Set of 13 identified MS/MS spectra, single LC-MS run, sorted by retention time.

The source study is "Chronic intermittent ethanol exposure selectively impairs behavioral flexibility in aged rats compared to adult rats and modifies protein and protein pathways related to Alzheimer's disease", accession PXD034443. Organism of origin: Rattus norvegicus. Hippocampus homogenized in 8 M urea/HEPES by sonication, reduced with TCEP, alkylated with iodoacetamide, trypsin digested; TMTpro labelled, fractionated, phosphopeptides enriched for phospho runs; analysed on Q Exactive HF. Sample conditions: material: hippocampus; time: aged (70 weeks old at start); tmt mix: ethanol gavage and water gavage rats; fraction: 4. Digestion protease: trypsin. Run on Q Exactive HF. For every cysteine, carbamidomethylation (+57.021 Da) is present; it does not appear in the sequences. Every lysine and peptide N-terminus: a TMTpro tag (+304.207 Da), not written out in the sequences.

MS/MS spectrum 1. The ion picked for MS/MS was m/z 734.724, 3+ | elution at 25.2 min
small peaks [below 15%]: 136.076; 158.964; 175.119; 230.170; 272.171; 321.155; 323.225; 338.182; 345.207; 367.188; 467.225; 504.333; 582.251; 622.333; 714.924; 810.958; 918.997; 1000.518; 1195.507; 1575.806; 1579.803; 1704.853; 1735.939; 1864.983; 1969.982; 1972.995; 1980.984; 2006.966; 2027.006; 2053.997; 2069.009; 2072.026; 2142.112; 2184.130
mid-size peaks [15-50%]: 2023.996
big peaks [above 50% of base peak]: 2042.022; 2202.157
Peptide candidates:
1. KNRPMQQEDEYR - 0.90
Elemental formula: C81[13C]14H154N24[15N]4O29S | Share of listed intensity explained: 40% | Cleavages seen: 5 of 11
Peaks accounted for: 175.119 is y1 | 338.182 is y2 | 467.225 is y3 | 582.251 is y4 | 1195.507 is y9 | 504.333 is b3++ | 810.958 is b8++ | 1735.939 is b9 | 1864.983 is b10 | 321.155 is y2-NH3 | 2202.157 is prec | 136.076 is imm(Y)

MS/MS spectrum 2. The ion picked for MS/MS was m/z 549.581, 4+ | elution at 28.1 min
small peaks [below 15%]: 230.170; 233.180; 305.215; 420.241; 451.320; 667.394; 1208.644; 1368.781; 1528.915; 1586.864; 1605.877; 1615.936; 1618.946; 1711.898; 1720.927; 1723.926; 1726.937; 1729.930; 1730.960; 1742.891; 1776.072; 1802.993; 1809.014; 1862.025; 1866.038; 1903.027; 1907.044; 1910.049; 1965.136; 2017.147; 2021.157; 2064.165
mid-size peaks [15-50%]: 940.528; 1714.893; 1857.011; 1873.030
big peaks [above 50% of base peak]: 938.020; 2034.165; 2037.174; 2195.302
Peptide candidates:
1. DKEKDSEK - 0.90
Elemental formula: C71[13C]28H167N15[15N]8O30 | Share of listed intensity explained: 17% | Cleavages seen: 4 of 7
Peaks accounted for: 451.320 is y1 | 667.394 is y3 | 1776.072 is y7 | 420.241 is b1 | 1528.915 is b5 | 1615.936 is b6 | 2195.302 is prec | 305.215 is intact tag

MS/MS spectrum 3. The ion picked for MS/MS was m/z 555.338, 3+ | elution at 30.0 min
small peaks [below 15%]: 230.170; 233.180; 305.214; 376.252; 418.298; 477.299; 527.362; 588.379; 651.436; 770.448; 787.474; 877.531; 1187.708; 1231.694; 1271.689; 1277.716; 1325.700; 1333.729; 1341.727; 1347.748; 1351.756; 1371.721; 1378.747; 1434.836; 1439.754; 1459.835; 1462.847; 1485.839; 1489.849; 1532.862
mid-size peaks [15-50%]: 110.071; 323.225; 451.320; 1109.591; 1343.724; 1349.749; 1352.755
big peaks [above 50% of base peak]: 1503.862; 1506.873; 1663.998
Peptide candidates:
1. ATPGRPETVK - 0.90
Elemental formula: C61[13C]14H128N16[15N]4O21 | Share of listed intensity explained: 24% | Cleavages seen: 5 of 9
Peaks accounted for: 451.320 is y1 | 651.436 is y3 | 877.531 is y5 | 1187.708 is y8 | 376.252 is b1 | 477.299 is b2 | 787.474 is b5 | 770.448 is b5-NH3 | 1663.998 is prec | 305.214 is intact tag

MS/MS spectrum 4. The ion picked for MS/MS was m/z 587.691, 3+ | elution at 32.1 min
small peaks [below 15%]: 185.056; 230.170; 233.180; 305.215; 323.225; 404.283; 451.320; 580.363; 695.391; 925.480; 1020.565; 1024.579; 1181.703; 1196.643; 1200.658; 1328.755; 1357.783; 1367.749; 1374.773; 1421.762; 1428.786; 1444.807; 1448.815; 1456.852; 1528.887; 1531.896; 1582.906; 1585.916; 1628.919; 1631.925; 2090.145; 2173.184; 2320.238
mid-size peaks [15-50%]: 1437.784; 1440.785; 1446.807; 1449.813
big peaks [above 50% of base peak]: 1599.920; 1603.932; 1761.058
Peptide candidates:
1. VKTEDEK - 0.90
Elemental formula: C59[13C]21H136N12[15N]6O24 | Share of listed intensity explained: 22% | Cleavages seen: 5 of 6
Peaks accounted for: 451.320 is y1 | 580.363 is y2 | 695.391 is y3 | 925.480 is y5 | 1357.783 is y6 | 404.283 is b1 | 1181.703 is b5 | 1761.058 is prec | 305.215 is intact tag

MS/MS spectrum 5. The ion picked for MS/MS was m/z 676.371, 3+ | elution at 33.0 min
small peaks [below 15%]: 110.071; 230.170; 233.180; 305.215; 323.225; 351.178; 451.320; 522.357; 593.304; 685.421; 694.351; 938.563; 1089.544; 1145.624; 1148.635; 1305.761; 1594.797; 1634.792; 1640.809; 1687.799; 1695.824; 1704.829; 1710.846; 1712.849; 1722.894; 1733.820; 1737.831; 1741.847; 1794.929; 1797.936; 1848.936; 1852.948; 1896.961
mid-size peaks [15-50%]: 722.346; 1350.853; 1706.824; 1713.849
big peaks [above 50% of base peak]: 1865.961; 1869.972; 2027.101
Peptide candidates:
1. GCAEPNRPGVYAK - 0.90
Elemental formula: C76[13C]14H145N21[15N]4O25S | Share of listed intensity explained: 29% | Cleavages seen: 6 of 12
Peaks accounted for: 451.320 is y1 | 522.357 is y2 | 685.421 is y3 | 938.563 is y6 | 1305.761 is y9 | 593.304 is b3 | 722.346 is b4 | 1089.544 is b7 | 694.351 is a4 | 2027.101 is prec | 305.215 is intact tag

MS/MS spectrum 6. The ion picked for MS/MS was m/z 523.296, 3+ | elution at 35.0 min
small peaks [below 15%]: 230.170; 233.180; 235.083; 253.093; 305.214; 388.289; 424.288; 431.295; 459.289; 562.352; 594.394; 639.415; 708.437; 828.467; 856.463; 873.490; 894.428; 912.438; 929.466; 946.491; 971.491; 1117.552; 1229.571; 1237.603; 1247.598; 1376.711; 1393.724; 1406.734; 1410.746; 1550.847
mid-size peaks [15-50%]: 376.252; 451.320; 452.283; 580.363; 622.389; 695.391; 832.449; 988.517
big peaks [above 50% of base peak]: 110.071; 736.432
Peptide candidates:
1. FAVNHDEK - 0.99
Elemental formula: C58[13C]14H112N14[15N]4O20 | Share of listed intensity explained: 75% | Cleavages seen: 6 of 7
Peaks accounted for: 451.320 is y1 | 580.363 is y2 | 695.391 is y3 | 832.449 is y4 | 946.491 is y5 | 452.283 is b1 | 622.389 is b3 | 736.432 is b4 | 873.490 is b5 | 988.517 is b6 | 1117.552 is b7 | 562.352 is y2-H2O | 929.466 is y5-NH3 | 856.463 is b5-NH3 | 971.491 is b6-NH3 | 424.288 is a1 | 594.394 is a3 | 708.437 is a4 | 253.093 is internal HD | 110.071 is imm(H) | 305.214 is intact tag

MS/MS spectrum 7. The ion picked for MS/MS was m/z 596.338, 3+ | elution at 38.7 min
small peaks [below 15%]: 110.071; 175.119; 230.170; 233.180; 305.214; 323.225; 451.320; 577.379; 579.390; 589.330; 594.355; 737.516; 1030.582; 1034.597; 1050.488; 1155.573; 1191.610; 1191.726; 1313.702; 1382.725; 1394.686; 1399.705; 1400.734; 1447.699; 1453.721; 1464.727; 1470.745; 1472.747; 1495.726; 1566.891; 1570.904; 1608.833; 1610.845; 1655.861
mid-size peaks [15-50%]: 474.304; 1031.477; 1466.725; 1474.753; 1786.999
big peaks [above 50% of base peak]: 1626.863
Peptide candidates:
1. KSNMEDSIVR - 0.99
Elemental formula: C63[13C]14H133N17[15N]4O24S | Share of listed intensity explained: 24% | Cleavages seen: 5 of 9
Peaks accounted for: 175.119 is y1 | 474.304 is y4 | 589.330 is y5 | 1050.488 is y9 | 737.516 is b1 | 1313.702 is b6 | 1400.734 is b7 | 1382.725 is b7-H2O | 1786.999 is prec | 305.214 is intact tag

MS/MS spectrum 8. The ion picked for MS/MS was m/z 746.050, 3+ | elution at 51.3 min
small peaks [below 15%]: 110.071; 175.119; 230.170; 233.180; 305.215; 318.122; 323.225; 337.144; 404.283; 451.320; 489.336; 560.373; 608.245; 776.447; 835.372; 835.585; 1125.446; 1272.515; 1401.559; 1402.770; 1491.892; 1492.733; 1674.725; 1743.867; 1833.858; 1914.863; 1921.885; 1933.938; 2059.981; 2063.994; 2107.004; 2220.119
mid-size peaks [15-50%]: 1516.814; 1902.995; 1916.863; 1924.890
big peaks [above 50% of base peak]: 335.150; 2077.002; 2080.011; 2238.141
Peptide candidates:
1. VKEFCENLSADCR - 0.90
Elemental formula: C82[13C]14H156N22[15N]4O30S2 | Share of listed intensity explained: 16% | Cleavages seen: 5 of 12
Peaks accounted for: 175.119 is y1 | 335.150 is y2 | 608.245 is y5 | 835.372 is y7 | 404.283 is b1 | 318.122 is y2-NH3 | 305.215 is intact tag

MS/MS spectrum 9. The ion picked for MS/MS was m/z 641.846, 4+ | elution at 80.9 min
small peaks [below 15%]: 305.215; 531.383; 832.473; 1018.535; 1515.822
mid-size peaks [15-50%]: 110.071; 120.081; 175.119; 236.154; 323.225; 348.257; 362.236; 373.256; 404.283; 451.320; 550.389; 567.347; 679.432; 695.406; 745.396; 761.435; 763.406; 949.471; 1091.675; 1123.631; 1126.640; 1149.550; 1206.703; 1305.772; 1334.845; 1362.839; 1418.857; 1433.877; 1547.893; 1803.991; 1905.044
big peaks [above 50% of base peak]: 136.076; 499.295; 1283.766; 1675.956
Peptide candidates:
1. VYQFDQSFNPQGAVEVK - 0.90
Elemental formula: C105[13C]14H180N24[15N]4O34 | Share of listed intensity explained: 25% | Cleavages seen: 6 of 16
Peaks accounted for: 451.320 is y1 | 550.389 is y2 | 679.432 is y3 | 404.283 is b1 | 567.347 is b2 | 695.406 is b3 | 120.081 is imm(F) | 136.076 is imm(Y) | 305.215 is intact tag

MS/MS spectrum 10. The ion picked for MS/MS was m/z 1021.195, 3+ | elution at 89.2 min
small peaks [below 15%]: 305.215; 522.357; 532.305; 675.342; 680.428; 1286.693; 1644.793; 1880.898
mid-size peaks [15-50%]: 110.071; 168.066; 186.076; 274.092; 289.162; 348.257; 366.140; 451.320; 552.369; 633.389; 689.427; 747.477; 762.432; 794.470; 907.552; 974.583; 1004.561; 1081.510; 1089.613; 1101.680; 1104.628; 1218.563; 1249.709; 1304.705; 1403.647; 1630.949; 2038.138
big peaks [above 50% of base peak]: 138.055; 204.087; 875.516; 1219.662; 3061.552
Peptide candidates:
1. QITDLVDQSIQINAHCFVVTADNR - 0.90
Elemental formula: C125[13C]7H214N36[15N]2O43S | Share of listed intensity explained: 36% | Cleavages seen: 11 of 23
Peaks accounted for: 289.162 is y2 | 675.342 is y6 | 1081.510 is y9 | 1218.563 is y10 | 1403.647 is y12 | 1644.793 is y14 | 762.432 is b4 | 875.516 is b5 | 974.583 is b6 | 1089.613 is b7 | 1304.705 is b9 | 1286.693 is b9-H2O | 3061.552 is prec | 110.071 is imm(H) | 305.215 is intact tag

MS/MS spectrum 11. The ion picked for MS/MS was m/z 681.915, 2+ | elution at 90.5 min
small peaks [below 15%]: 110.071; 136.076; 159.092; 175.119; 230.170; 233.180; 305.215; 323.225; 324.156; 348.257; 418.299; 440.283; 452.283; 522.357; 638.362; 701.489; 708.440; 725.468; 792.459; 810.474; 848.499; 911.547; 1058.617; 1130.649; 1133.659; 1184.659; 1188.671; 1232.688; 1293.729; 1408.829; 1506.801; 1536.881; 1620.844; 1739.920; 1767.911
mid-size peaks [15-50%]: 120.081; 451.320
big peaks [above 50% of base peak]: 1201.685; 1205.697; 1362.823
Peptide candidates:
1. FWPIVQIR - 0.98
Elemental formula: C61[13C]7H104N14[15N]2O13 | Share of listed intensity explained: 32% | Cleavages seen: 4 of 7
Peaks accounted for: 175.119 is y1 | 725.468 is y6 | 911.547 is y7 | 452.283 is b1 | 638.362 is b2 | 848.499 is b4 | 708.440 is y6-NH3 | 1362.823 is prec | 120.081 is imm(F) | 159.092 is imm(W) | 305.215 is intact tag

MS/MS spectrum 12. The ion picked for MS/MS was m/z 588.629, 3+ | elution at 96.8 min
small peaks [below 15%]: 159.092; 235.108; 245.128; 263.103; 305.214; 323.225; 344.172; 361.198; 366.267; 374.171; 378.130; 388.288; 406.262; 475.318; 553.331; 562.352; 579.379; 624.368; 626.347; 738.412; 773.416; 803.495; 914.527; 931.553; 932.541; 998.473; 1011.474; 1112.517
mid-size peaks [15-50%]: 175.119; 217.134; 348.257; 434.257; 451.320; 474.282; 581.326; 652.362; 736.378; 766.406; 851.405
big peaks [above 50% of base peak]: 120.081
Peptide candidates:
1. EFANFDFDIWR - 0.99
Elemental formula: C78[13C]7H115N17[15N]2O22 | Share of listed intensity explained: 71% | Cleavages seen: 9 of 10
Peaks accounted for: 175.119 is y1 | 361.198 is y2 | 474.282 is y3 | 736.378 is y5 | 851.405 is y6 | 998.473 is y7 | 1112.517 is y8 | 434.257 is b1 | 581.326 is b2 | 652.362 is b3 | 766.406 is b4 | 344.172 is y2-NH3 | 1011.474 is b6-NH3 | 406.262 is a1 | 553.331 is a2 | 624.368 is a3 | 738.412 is a4 | 235.108 is internal FD-CO | 263.103 is internal FD | 378.130 is internal DFD | 120.081 is imm(F) | 159.092 is imm(W) | 305.214 is intact tag

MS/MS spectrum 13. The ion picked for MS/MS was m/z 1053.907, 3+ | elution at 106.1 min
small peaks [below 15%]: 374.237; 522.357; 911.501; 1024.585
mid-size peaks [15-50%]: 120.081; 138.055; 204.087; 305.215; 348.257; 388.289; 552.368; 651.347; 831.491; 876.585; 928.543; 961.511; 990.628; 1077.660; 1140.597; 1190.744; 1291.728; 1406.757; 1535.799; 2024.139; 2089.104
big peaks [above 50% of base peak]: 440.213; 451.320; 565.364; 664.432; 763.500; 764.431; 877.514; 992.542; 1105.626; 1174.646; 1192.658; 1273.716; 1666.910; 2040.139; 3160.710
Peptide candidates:
1. M(ox)AQLLDLSVDESEAFLSNLVVNK - 0.99
Elemental formula: C127[13C]14H233N29[15N]4O45S | Share of listed intensity explained: 65% | Cleavages seen: 17 of 22
Peaks accounted for: 451.320 is y1 | 565.364 is y2 | 664.432 is y3 | 763.500 is y4 | 876.585 is y5 | 990.628 is y6 | 1077.660 is y7 | 1190.744 is y8 | 651.347 is b3 | 764.431 is b4 | 877.514 is b5 | 992.542 is b6 | 1105.626 is b7 | 1192.658 is b8 | 1291.728 is b9 | 1406.757 is b10 | 1535.799 is b11 | 928.543 is b6-CH4SO | 1174.646 is b8-H2O | 1273.716 is b9-H2O | 120.081 is imm(F) | 305.215 is intact tag